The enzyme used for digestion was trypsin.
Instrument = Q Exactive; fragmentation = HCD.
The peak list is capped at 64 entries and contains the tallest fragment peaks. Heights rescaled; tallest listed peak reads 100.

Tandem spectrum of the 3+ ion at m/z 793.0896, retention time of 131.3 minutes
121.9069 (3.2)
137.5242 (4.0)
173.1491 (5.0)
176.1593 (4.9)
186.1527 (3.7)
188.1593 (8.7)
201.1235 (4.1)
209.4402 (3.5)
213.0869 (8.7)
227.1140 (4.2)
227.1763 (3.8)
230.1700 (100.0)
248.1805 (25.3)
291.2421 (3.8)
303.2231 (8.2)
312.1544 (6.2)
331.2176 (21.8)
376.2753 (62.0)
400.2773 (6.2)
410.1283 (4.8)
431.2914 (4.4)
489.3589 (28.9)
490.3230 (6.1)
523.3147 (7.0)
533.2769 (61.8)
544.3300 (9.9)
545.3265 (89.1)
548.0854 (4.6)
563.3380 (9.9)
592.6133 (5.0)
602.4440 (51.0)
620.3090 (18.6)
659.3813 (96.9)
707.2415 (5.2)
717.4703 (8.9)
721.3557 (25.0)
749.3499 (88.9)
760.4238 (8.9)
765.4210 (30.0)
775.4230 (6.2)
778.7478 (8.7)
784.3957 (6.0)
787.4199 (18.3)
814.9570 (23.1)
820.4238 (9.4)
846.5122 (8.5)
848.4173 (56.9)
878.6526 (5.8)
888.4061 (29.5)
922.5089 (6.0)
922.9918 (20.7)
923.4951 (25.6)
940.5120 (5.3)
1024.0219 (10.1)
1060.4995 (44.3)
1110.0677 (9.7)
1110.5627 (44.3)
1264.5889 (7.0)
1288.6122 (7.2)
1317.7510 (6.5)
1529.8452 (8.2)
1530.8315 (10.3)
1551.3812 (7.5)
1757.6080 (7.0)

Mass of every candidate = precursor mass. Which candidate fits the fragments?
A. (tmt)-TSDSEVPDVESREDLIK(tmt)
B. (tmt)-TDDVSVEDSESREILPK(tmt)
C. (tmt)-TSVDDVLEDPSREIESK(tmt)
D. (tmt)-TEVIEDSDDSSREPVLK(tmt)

Candidate A. Per candidate, the matched b and y ions number 21 for A, 3 for B, 3 for C and 4 for D.

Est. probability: 0.99
Fragment matches: PD internal = 213.0869 | LI internal = 227.1763 | intact tag = 230.1700 | a1 = 303.2231 | VPD internal = 312.1544 | b1 = 331.2176 | y1 = 376.2753 | y2 = 489.3589 | b3 = 533.2769 | y7 2+ = 545.3265 | y3 = 602.4440 | b4 = 620.3090 | y9 2+ = 659.3813 | y4 = 717.4703 | a5 = 721.3557 | b5 = 749.3499 | y11 2+ = 765.4210 | y12 2+ = 814.9570 | a6 = 820.4238 | y5 = 846.5122 | b6 = 848.4173 | b14 2+ = 888.4061 | y14 2+ = 922.9918 | y14 2+ 13C = 923.4951 | y16 2+ = 1024.0219 | b8 = 1060.4995 | b10 = 1288.6122 | y9 = 1317.7510 | y11 = 1529.8452